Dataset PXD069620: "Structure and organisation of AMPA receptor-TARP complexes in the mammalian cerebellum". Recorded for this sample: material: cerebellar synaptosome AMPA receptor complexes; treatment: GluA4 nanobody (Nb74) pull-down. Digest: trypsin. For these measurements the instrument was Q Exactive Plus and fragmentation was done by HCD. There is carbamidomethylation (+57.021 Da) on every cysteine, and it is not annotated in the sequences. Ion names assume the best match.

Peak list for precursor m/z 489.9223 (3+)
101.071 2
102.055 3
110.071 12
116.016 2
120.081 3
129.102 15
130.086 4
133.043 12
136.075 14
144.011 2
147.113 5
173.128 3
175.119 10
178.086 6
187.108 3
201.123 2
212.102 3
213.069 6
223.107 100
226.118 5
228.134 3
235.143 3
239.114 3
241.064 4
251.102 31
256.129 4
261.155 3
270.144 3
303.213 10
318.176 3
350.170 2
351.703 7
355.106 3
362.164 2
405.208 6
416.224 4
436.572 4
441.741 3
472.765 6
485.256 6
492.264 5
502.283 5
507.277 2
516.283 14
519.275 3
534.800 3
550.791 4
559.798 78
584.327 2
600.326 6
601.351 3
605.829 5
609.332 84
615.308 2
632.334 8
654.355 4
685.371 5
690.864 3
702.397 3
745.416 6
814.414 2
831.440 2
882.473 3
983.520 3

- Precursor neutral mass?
  Result 1466.745 Da; calc: (m/z − 1.00728) × 3.

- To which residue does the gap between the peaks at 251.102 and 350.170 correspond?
  Between the peaks lies a gap of 99.068, matching valine (V), for which the residue mass is 99.068.

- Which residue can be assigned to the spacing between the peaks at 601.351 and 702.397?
  A residue mass of 101.048, that of threonine (T), matches the observed gap of 101.046.

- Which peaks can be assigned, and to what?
  m/z 175.119: y1+
m/z 502.283: y5+
m/z 601.351: y6+
m/z 702.397: y7+
m/z 351.703: y7++
m/z 831.440: y8+
m/z 416.224: y8++
m/z 472.765: y9++
m/z 516.283: y10++
m/z 559.798: y11++
m/z 609.332: y12++
m/z 690.864: y13++
m/z 251.102: b2+
m/z 350.170: b3+
m/z 485.256: y5-NH3+
m/z 584.327: y6-NH3+
m/z 685.371: y7-NH3+
m/z 814.414: y8-NH3+
m/z 507.277: y10-H2O++
m/z 550.791: y11-H2O++
m/z 600.326: y12-H2O++
m/z 223.107: a2+
m/z 173.128: int SL-CO
m/z 187.108: int VS
m/z 201.123: int SL
m/z 102.055: immonium E
m/z 136.075: immonium Y

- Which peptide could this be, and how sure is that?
  - SYVSSLETVGGGRR - 99%
Probable co-eluting peptide: CPNLTHLNLSGNK (3+), giving y1+ 147.113, y2+ 261.155, y3+ 318.176, y4+ 405.208, y6+ 632.334, y7+ 745.416, y8+ 882.473, y9+ 983.520